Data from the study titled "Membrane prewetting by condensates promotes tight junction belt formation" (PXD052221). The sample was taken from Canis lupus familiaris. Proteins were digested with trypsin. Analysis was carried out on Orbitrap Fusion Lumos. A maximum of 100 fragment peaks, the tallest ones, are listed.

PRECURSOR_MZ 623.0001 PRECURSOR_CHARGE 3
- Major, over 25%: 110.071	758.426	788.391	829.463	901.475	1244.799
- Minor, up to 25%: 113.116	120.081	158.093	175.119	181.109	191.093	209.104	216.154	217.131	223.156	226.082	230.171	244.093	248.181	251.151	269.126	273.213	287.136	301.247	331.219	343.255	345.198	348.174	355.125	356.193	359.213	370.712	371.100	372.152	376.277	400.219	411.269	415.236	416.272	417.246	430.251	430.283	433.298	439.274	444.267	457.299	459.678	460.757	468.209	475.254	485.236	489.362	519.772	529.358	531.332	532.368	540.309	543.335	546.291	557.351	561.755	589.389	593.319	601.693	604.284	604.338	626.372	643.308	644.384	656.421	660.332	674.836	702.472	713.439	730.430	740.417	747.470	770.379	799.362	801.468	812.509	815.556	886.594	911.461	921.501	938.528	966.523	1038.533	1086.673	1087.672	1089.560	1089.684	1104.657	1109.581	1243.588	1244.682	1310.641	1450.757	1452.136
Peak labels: 175.119 = y(1), 417.246 = y(3), 546.291 = y(4), 660.332 = y(5), 788.391 = y(6), 901.475 = y(7), 1038.533 = y(8), 519.772 = y(8)^2, 1109.581 = y(9), 1310.641 = y(11), 345.198 = b(1), 444.267 = b(2), 557.351 = b(3), 644.384 = b(4), 758.426 = b(5), 829.463 = b(6), 966.523 = b(7), 540.309 = b(8)^2, 604.338 = b(9)^2, 1450.757 = b(11), 158.093 = y(1)-NH3, 287.136 = y(2)-NH3, 400.219 = y(3)-NH3, 643.308 = y(5)-NH3, 770.379 = y(6)-H2O, 626.372 = b(4)-H2O, 740.417 = b(5)-H2O, 475.254 = b(7)-NH3^2, 416.272 = a(2), 529.358 = a(3), 730.430 = a(5), 801.468 = a(6), 938.528 = a(7), 181.109 = int AH-CO, 209.104 = int AH, 223.156 = int HI-CO, 226.082 = int NE-H2O, 244.093 = int NE, 251.151 = int HI, 356.193 = int IQN, 372.152 = int QNE, 485.236 = int IQNE, 110.071 = immonium H, 230.171 = tag ion
Potential peptides:
1. [+229.1629]-DVLSNAHIQNELER, probability 99%
Mods: a TMT 6/10/11-plex tag on the N-terminus; Calculated mass: 1865.9798 Da; Precursor mass error: -0.7 ppm; Bond coverage: 12 of 13; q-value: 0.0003; Precursor neutral mass: 1865.978 Da; Residues the ladder does not order: L12-E13